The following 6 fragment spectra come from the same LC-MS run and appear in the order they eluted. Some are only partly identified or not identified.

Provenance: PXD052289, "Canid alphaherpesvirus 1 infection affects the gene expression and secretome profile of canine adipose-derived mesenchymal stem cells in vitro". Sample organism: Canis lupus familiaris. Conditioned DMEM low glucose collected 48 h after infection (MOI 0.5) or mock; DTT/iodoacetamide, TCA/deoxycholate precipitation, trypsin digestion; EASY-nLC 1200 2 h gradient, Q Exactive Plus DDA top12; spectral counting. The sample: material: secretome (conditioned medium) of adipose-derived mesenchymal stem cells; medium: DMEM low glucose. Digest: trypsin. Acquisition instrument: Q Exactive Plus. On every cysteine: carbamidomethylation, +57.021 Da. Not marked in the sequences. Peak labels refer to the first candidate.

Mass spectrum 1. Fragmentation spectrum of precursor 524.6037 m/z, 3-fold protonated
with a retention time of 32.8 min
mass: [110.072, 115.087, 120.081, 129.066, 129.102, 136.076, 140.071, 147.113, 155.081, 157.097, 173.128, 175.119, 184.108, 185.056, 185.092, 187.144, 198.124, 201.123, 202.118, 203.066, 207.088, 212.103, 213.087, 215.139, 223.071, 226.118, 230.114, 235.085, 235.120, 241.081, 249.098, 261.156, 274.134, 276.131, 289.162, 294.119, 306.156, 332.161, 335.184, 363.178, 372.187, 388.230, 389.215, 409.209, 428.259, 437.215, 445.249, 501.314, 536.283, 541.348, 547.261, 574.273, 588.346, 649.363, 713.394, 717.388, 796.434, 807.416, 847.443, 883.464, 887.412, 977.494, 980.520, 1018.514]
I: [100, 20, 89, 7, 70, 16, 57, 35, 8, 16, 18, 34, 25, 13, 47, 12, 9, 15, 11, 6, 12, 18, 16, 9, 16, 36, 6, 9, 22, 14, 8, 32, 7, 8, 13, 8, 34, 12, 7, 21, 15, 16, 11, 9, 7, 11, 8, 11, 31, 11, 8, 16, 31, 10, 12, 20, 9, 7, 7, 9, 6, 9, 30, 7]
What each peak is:
- 147.113: y(1)+ +K
- 261.156: y(2)+ +N
- 389.215: y(3)+ +Q
- 536.283: y(4)+ +F
- 649.363: y(5)+ +L
- 796.434: y(6)+ +F
- 883.464: y(7)+ +S
- 980.520: y(8)+ +P
- 230.114: b(2)+ +QT
- 129.102: y(1)-H2O+
- 372.187: y(3)-NH3+
- 212.103: b(2)-H2O+
- 213.087: b(2)-NH3+
- 437.215: b(4)-H2O+
- 574.273: b(5)-H2O+
- 1018.514: b(9)-H2O+
- 202.118: a(2)+
- 332.161: int(PSF)
- 363.178: int(PQH)
- 547.261: int(PQHPS)
- 110.072: imm(H)
- 120.081: imm(F)
Possible peptides:
1. QTPQHPSFLFQNK 0.99
Explained intensity: 46%
Organism: Canis lupus
Neutral mass: 1570.789 Da

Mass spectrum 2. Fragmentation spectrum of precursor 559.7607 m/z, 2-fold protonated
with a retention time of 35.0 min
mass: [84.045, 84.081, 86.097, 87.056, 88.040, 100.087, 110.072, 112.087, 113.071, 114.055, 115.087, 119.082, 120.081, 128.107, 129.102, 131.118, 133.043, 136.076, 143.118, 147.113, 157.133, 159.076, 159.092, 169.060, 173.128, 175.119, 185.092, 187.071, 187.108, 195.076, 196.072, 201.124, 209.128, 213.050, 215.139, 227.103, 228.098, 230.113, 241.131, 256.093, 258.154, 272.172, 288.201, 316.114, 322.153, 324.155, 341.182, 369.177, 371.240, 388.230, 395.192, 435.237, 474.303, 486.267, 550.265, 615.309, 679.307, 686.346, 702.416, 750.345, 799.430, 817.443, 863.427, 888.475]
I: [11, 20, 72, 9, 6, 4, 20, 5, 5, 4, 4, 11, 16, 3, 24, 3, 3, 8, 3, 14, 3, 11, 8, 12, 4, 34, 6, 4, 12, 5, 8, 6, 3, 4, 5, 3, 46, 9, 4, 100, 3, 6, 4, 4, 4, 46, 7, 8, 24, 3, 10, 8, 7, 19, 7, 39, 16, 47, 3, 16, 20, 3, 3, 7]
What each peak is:
- 175.119: y(1)+ +R
- 322.153: y(2)+ +M[+15.9949]
- 435.237: y(3)+ +I
- 550.265: y(4)+ +D
- 679.307: y(5)+ +E
- 750.345: y(6)+ +A
- 863.427: y(7)+ +L
- 256.093: b(2)+ +[+26.0157]-DN
- 369.177: b(3)+ +L
- 258.154: y(2)-CH4SO+
- 371.240: y(3)-CH4SO+
- 486.267: y(4)-CH4SO+
- 615.309: y(5)-CH4SO+
- 686.346: y(6)-CH4SO+
- 799.430: y(7)-CH4SO+
- 114.055: a(1)+
- 228.098: a(2)+
- 341.182: a(3)+
- 316.114: int(AED)
- 84.045: imm(E-H2O)
- 86.097: imm(L/I)
- 87.056: imm(N)
- 88.040: imm(D)
- 112.087: imm(R-NH3)
Possible peptides:
1. [+26.0157]-DNLAEDIM[+15.9949]R 0.85
Explained intensity: 60%
Neutral mass: 1117.507 Da

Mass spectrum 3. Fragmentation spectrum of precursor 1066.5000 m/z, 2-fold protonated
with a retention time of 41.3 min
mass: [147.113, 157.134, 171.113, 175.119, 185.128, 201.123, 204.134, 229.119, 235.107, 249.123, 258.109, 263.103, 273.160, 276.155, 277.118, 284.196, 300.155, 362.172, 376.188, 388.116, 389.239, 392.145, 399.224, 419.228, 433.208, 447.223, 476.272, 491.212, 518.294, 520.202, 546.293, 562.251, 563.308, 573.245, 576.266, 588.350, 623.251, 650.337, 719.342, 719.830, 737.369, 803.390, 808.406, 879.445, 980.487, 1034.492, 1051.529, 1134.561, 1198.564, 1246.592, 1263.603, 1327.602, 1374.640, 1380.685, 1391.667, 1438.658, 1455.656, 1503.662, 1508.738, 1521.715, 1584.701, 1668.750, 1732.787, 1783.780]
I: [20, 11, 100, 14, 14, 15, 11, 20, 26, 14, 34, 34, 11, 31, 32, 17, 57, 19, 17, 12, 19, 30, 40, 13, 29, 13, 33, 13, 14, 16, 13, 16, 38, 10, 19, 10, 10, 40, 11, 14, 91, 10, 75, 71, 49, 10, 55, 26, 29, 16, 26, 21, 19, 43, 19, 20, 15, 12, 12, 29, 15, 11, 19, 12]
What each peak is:
- 147.113: y(1)+ +K
- 276.155: y(2)+ +E
- 389.239: y(3)+ +L
- 476.272: y(4)+ +S
- 563.308: y(5)+ +S
- 650.337: y(6)+ +S
- 737.369: y(7)+ +S
- 808.406: y(8)+ +A
- 879.445: y(9)+ +A
- 980.487: y(10)+ +T
- 1051.529: y(11)+ +A
- 1198.564: y(12)+ +M[+15.9949]
- 1327.602: y(13)+ +E
- 1455.656: y(14)+ +Q
- 1584.701: y(15)+ +E
- 1034.492: y(11)-NH3+
- 1134.561: y(12)-CH4SO+
- 1263.603: y(13)-CH4SO+
- 1391.667: y(14)-CH4SO+
- 719.830: y(14)-NH3++
- 201.123: int(SL)
- 249.123: int(EF-CO)
- 258.109: int(EQ)
- 277.118: int(EF)
Possible peptides:
1. RLEFEQEM[+15.9949]ATAASSSSLEK at M+2 0.80
2. RLEFEQ[+0.9840]EM[+15.9949]ATAASSSSLEK at M+1 0.10
Deamidation and a 13C precursor both add about 1 Da.
Organism: Canis lupus
Neutral mass: 2130.985 Da (M+2 peak)

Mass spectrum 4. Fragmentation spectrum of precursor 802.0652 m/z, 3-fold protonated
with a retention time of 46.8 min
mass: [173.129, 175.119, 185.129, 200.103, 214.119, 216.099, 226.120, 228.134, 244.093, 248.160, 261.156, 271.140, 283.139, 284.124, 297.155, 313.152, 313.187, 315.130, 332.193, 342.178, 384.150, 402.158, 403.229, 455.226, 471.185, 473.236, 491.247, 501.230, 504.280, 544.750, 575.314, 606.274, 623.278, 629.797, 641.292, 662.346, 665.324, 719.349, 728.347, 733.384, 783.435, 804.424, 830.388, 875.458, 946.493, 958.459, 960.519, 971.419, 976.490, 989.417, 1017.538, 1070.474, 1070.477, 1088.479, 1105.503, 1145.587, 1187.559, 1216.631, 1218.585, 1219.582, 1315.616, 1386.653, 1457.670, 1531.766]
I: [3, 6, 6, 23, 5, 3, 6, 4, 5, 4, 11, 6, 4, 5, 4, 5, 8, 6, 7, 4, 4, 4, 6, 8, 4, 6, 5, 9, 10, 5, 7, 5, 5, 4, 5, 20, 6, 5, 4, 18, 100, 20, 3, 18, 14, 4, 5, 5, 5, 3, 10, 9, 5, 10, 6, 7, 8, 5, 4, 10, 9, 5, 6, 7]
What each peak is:
- 261.156: y(2)+ +NK
- 332.193: y(3)+ +A
- 403.229: y(4)+ +A
- 504.280: y(5)+ +T
- 575.314: y(6)+ +A
- 662.346: y(7)+ +S
- 733.384: y(8)+ +A
- 804.424: y(9)+ +A
- 875.458: y(10)+ +A
- 946.493: y(11)+ +A
- 1017.538: y(12)+ +A
- 1145.587: y(14)+ +GA
- 1216.631: y(15)+ +A
- 200.103: b(2)+ +AQ
- 315.130: b(3)+ +D
- 402.158: b(4)+ +S
- 501.230: b(5)+ +V
- 989.417: b(11)+
- 1088.479: b(12)+ +V
- 1187.559: b(13)+ +V
- 1315.616: b(15)+ +AG
- 1386.653: b(16)+ +A
- 1457.670: b(17)+ +A
- 384.150: b(4)-H2O+
- 641.292: b(7)-H2O+
- 971.419: b(11)-H2O+
- 1070.474: b(12)-H2O+
- 473.236: a(5)+
- 214.119: int(AAA)
- 216.099: int(SAG)
- 228.134: int(VAG)
- 244.093: int(QD)
- 271.140: int(AGAA)
Possible peptides:
1. AQDSVSAGGESVVAGAAAAAASATAANK at M+1 0.99
Explained intensity: 53%
Organism: Canis lupus
Neutral mass: 2403.174 Da (M+1 peak)

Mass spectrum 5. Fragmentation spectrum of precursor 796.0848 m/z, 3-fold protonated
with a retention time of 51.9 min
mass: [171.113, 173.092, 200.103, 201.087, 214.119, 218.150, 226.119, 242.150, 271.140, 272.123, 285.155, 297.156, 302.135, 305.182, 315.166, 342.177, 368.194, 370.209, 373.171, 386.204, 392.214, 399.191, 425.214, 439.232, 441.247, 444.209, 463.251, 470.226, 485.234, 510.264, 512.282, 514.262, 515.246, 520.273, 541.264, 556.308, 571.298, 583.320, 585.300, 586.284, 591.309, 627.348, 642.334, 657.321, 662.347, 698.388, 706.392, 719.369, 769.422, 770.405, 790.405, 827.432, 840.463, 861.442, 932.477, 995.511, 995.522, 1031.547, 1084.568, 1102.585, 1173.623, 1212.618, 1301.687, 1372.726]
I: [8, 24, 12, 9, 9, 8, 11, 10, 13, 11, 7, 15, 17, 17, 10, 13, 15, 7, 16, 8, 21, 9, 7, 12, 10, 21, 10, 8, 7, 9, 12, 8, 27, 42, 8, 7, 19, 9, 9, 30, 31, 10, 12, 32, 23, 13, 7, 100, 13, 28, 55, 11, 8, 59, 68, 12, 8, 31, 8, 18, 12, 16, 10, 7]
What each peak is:
- 218.150: y(2)+ +AK
- 305.182: y(3)+ +S
- 392.214: y(4)+ +S
- 463.251: y(5)+ +A
- 520.273: y(6)+ +G
- 591.309: y(7)+ +A
- 662.347: y(8)+ +A
- 719.369: y(9)+ +G
- 790.405: y(10)+ +A
- 861.442: y(11)+ +A
- 932.477: y(12)+ +A
- 1031.547: y(13)+ +V
- 1102.585: y(14)+ +A
- 1173.623: y(15)+ +A
- 1301.687: y(17)+ +GA
- 1372.726: y(18)+ +A
- 173.092: b(2)+ +TA
- 302.135: b(3)+ +E
- 373.171: b(4)+ +A
- 444.209: b(5)+ +A
- 515.246: b(6)+ +A
- 586.284: b(7)+ +A
- 657.321: b(8)+ +A
- 770.405: b(9)+ +L
- 827.432: b(10)+ +G
- 1084.568: b(13)+ +SVA
- 1212.618: b(15)+ +GA
- 642.334: y(17)-H2O++
- 995.511: b(12)-H2O+
- 171.113: int(LG)
- 200.103: int(AGA)
- 201.087: int(AE)
- 214.119: int(AAA)
- 242.150: int(ALG)
- 271.140: int(AGAA)
- 272.123: int(AEA)
- 285.155: int(AAAA)
- 315.166: int(GSVA)
Possible peptides:
1. TAEAAAAALGSVAGAAAVAAAGAAGASSAK at M+1 0.99
Explained intensity: 77%
Neutral mass: 2385.233 Da (M+1 peak)

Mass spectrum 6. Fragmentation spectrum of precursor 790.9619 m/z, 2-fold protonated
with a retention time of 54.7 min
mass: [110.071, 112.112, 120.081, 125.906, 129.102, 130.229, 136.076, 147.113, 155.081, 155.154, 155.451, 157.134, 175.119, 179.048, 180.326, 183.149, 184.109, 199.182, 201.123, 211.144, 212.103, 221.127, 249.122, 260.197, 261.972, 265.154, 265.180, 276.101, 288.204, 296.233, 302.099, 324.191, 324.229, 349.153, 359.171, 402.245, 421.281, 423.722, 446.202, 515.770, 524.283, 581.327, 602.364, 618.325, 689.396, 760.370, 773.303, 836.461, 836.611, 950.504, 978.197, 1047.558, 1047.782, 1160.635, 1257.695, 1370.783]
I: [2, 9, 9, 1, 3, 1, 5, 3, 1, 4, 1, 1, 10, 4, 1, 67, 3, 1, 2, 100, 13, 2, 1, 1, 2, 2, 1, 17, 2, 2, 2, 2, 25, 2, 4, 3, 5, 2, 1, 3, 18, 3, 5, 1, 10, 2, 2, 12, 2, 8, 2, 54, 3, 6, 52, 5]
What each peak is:
- 175.119: y(1)+ +R
- 288.204: y(2)+ +L
- 402.245: y(3)+ +N
- 602.364: y(5)+ +SL
- 689.396: y(6)+ +S
- 836.461: y(7)+ +F
- 950.504: y(8)+ +N
- 1047.558: y(9)+ +P
- 524.283: y(9)++
- 1160.635: y(10)+ +L
- 1257.695: y(11)+ +P
- 1370.783: y(12)+ +L
- 211.144: b(2)+ +[+26.0157]-IA
- 324.229: b(3)+ +L
- 421.281: b(4)+ +P
- 515.770: y(9)-NH3++
- 112.112: a(1)+
- 183.149: a(2)+
- 296.233: a(3)+
- 184.109: int(PN-CO)
- 201.123: int(SL)
- 212.103: int(PN)
- 349.153: int(NFS)
- 359.171: int(PNF)
- 446.202: int(PNFS)
- 120.081: imm(F)
Possible peptides:
1. [+26.0157]-IALPLPNFSSLNLR 0.85
Explained intensity: 85%
Neutral mass: 1579.909 Da